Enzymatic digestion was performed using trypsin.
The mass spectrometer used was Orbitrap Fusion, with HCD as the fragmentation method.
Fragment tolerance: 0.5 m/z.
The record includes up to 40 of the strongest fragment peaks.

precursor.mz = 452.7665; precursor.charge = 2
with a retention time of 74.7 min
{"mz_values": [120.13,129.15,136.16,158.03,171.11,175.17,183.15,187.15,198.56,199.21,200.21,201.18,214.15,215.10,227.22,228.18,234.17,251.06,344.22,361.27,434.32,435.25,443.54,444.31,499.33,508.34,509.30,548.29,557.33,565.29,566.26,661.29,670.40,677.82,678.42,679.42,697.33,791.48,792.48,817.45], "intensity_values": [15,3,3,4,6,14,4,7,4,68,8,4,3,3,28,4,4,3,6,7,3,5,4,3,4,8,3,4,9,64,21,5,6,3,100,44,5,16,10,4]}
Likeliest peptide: LLLGFGER [50%]; alternatively LILGFGER [50%]
The sequence fits with Ile and with Leu.
Peaks accounted for (first sequence): y1 +R = 175.17, y3 +GE = 361.27, y4 +F = 508.34, y5 +G = 565.29, y6 +L = 678.42, y7 +L = 791.48, b2 +LL = 227.22, y3-NH3 = 344.22, y5-NH3 = 548.29, y6-NH3 = 661.29, a2 = 199.21, Imm-F = 120.13, y4+i = 509.30, y5+i = 566.26, y6+i = 679.42, y7+i = 792.48